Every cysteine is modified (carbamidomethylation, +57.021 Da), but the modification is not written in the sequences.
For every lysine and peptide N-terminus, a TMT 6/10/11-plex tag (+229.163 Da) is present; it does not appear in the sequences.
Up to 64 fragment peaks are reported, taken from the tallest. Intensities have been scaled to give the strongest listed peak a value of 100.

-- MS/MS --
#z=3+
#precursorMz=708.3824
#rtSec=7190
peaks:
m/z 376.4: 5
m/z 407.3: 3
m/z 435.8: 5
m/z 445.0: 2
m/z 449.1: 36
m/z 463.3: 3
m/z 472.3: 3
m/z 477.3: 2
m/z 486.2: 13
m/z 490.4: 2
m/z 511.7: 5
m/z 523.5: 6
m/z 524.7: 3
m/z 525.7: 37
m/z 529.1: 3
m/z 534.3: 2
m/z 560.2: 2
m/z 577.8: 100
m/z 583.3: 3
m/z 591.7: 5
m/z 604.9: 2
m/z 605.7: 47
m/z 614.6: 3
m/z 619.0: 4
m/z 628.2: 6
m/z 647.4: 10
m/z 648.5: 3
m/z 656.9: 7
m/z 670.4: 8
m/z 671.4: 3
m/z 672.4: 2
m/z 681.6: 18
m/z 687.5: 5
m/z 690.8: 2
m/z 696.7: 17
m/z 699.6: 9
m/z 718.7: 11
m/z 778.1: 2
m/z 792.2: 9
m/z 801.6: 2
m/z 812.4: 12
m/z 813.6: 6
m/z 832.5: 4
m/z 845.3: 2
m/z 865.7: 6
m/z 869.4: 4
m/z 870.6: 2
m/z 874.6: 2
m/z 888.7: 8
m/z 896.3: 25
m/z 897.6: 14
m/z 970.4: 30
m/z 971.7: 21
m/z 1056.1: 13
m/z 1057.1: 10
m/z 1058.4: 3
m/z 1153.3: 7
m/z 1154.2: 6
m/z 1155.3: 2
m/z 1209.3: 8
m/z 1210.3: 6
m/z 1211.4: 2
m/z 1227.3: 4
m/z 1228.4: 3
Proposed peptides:
1. VIEQLGTPCPEFM[Oxidation]K (firm)
PTMs: oxidation on M13; Elemental formula: C89[13C]8H157N19[15N]2O27S2; Calculated mass: 2122.1208 Da; Precursor error: +2.1 ppm; Bonds covered: 7 of 13
Marked peaks: 670.4 y3+; 896.3 y5+; 449.1 y5++; 1056.1 y6+; 577.8 y7++; 897.6 y13++; 812.4 b5+; 869.4 b6+; 970.4 b7+; 486.2 b7++; 647.4 y9-H2O++; 718.7 b11-H2O++ or b11-NH3++; 792.2 b12-H2O++ or b12-NH3++; 671.4 y3+ 13C; 813.6 b5+ 13C; 1057.1 y6+ 13C

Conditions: The analysed material came from Homo sapiens. Conditions of this sample: run type: fraction series; material: hiPSC-derived pancreatic endocrine cells and adult pancreatic islets (mixed in TMT pool); extract: basic pH reversed-phase peptide fraction. The proteins had been digested by trypsin. MS instrument: Orbitrap Fusion | fragmentation: CID. Expect fragment mass errors of up to 0.5 m/z.